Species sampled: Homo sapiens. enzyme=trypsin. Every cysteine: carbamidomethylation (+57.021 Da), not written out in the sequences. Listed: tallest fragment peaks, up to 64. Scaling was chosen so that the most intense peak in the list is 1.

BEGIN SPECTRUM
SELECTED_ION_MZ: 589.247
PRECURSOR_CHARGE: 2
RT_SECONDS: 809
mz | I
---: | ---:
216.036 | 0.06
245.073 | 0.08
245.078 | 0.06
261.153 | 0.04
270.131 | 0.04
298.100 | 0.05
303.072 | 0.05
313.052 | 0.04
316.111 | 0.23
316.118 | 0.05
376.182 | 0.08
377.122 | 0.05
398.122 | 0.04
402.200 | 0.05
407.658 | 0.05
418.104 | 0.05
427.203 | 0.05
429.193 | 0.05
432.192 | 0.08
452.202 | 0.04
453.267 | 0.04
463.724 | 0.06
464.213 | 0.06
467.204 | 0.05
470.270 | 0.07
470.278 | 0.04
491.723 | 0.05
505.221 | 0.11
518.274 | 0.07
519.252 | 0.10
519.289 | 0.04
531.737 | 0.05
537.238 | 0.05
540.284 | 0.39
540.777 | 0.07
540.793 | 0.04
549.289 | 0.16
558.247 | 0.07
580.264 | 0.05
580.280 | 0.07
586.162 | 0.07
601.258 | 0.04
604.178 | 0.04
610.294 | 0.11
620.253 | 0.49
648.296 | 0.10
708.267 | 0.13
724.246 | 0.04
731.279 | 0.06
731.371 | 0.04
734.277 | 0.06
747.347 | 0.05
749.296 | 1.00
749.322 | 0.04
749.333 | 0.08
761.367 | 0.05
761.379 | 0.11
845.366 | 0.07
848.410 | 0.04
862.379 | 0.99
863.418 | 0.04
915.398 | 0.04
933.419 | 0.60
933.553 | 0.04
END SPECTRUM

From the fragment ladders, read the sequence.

Charge 2+ and m/z 589.247 put the neutral mass of the precursor at 1176.479 Da.

y series, read from the C-terminus, starting from water plus a proton (19.018):
y2 261.153: +242.135 = maybe E + L/I, or K + N; order not shown
y3 376.182: +115.029 = D
y4 505.221: +129.039 = E
y5 620.253: +115.032 = D
y6 749.296: +129.043 = E
y7 862.379: +113.083 = L/I
y8 933.419: +71.040 = A
MH+ exceeds the last y ion by 244.07, corresponding to maybe D + E; order not shown

b series, read from the N-terminus, beginning at a proton (1.007):
b2 245.078: +244.071 = maybe D + E, or M(+15.99) + P; order not shown
b3 316.111: +71.033 = A
b4 429.193: +113.082 = L/I
b5 558.247: +129.054 = E

Combined: (244.071 Da)ALEDED(242.135 Da). These steps give only the mass of each gap. L is written for L/I.

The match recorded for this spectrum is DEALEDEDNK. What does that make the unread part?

Gap 244.071 -> DE (244.070)
Gap 242.135 -> NK (242.138)
Peptide mass: 1176.478 Da (calculated).

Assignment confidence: 99%
Fragment matches:
| m/z | ion |
|---|---|
| 245.078 | b2 |
| 261.153 | y2 |
| 298.100 | b3-H2O |
| 316.111 | b3 |
| 376.182 | y3 |
| 429.193 | b4 |
| 467.204 | y8++ |
| 505.221 | y4 |
| 531.737 | y9++ |
| 558.247 | b5 |
| 620.253 | y5 |
| 731.279 | y6-H2O |
| 749.296 | y6 |
| 845.366 | y7-NH3 |
| 862.379 | y7 |
| 915.398 | y8-H2O |
| 933.419 | y8 |